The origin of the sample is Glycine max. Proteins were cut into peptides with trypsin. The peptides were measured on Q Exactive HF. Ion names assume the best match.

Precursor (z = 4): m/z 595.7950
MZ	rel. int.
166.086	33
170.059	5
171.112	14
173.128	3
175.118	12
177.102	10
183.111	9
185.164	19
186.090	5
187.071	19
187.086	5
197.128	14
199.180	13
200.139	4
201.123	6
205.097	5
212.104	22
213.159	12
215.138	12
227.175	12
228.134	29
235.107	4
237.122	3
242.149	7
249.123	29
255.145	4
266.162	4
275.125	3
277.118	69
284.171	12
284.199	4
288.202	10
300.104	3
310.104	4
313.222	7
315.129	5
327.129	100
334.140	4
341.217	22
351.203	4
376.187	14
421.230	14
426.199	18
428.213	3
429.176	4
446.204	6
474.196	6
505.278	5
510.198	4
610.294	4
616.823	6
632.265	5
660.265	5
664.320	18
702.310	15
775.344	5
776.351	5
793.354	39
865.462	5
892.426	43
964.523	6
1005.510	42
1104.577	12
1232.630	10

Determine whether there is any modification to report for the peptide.
None to report.

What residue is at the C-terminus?
That is lysine (K).

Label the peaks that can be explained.
228.134 = int GAV; 242.149 = int IGA; 249.123 = a2; 266.162 = y2-H2O; 277.118 = b2; 284.171 = y2; 327.129 = int PND; 334.140 = int FGE; 341.217 = int IGAV; 376.187 = b3; 421.230 = y3; 426.199 = int VPND; 474.196 = int PNDF; 616.823 = y11(2+); 660.265 = int PNDFGE; 664.320 = y5; 702.310 = b6; 775.344 = y6-H2O; 793.354 = y6; 892.426 = y7; 1005.510 = y8; 1104.577 = y9; 1232.630 = y11

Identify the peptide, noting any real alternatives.
FEVPNDFGEIGAVLVENEHHK (confidence 99%)